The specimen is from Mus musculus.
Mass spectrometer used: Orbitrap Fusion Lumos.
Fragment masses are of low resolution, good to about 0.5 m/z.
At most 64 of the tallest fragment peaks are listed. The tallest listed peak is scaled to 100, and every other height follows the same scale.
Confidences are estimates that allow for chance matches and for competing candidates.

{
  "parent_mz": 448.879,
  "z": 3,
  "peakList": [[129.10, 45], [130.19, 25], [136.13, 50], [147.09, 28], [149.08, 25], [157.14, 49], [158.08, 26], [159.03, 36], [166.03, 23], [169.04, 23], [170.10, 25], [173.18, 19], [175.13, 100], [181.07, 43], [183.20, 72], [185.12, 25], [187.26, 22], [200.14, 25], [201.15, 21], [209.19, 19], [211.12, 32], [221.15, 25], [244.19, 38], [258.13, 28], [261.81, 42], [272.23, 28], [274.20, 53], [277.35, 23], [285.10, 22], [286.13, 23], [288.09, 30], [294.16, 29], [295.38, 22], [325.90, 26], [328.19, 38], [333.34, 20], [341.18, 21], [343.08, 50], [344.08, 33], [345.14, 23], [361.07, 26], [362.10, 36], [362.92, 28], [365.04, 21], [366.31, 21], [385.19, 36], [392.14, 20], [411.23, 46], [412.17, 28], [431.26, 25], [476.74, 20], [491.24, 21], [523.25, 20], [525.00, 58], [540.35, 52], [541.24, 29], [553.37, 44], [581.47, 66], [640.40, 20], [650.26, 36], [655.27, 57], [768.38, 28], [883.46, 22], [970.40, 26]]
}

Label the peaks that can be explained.
y1+: 175.13
y2+: 274.20
y3+: 411.23
y4+: 540.35
y5+: 655.27
y5++: 328.19
y6+: 768.38
y6++: 385.19
y7+: 883.46
y8+: 970.40
y1-H2O+: 157.14
y4-NH3+: 523.25
y8-H2O++: 476.74
b2-NH3+: 211.12
a2+: 200.14

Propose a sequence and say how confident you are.
LNM[+15.9949]SDLDEHVR
Match confidence: secure, 99%

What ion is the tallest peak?
m/z 175.13 is due to y1+, that is, the last residue (R), charge 1+.

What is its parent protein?
AMP deaminase 3 (Ampd3, O08739), residues 8 to 18.

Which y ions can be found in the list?
y1, y2, y3, y4, y5, y6, y7 and y8.